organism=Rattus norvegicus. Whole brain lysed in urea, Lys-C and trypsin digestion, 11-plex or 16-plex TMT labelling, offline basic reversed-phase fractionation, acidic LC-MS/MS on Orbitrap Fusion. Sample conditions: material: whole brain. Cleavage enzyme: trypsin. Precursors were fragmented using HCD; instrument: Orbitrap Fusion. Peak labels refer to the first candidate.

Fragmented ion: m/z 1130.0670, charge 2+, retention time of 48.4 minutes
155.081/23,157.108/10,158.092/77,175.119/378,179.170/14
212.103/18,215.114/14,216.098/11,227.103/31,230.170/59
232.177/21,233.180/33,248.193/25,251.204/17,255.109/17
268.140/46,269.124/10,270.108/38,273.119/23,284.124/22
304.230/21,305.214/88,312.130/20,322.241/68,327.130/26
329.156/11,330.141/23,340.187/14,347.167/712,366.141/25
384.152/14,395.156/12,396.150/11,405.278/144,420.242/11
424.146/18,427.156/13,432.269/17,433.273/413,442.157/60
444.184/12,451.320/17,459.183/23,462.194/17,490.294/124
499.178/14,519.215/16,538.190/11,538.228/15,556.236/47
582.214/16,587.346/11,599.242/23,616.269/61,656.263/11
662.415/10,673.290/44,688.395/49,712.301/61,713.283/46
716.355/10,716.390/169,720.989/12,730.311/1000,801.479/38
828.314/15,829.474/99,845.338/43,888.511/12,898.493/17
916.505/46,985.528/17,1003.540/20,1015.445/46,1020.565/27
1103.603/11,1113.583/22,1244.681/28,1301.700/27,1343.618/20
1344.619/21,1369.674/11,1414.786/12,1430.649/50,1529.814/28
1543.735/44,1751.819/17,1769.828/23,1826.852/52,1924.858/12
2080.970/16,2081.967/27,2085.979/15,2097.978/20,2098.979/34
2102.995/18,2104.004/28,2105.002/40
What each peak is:
int. GP 155.081
y1-H2O 157.108
y1-NH3 158.092
y1 175.119
int. GGP 212.103
int. SQ 216.098
int. PE 227.103
int. GGPG 269.124
int. PGD 270.108
y2-NH3 273.119
int. GPE 284.124
whole tag 305.214
int. DGGP 327.130
y3-H2O 329.156
y3-NH3 330.141
int. PEL 340.187
y3 347.167
a1 405.278
b1 433.273
int. PGDGD 442.157
y4-H2O 444.184
y4 462.194
b2 490.294
y5 519.215
b3 587.346
y6-NH3 599.242
y6 616.269
y7-NH3 656.263
y7 673.290
a4 688.395
y8-H2O 712.301
y8-NH3 713.283
b4 716.390
y8 730.311
a5 801.479
y9-NH3 828.314
b5 829.474
y9 845.338
a6 888.511
b6-H2O 898.493
b6 916.505
b7-H2O 985.528
b7 1003.540
y11 1015.445
b8-H2O 1113.583
b9 1244.681
b10 1301.700
y14 1343.618
y14 M+1 1344.619
b11 1414.786
y15 1430.649
b12 1529.814
y16 1543.735
y18-H2O 1751.819
y18 1769.828
y19 1826.852
Ranking:
- (tmtpro)-QGPELSSQLGLDGGPGDGDR | 0.99
Chemical formula: C87[13C]7H152N26[15N]2O36; Calculated mass: 2258.1100 Da; Bond coverage: 17 of 19; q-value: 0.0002; Source protein: Enhancer of mRNA-decapping protein 4 (Edc4, Q3ZAV8); Protein's organism: Rattus norvegicus; Residues whose order the peaks leave open: Q8-L9, G18-D19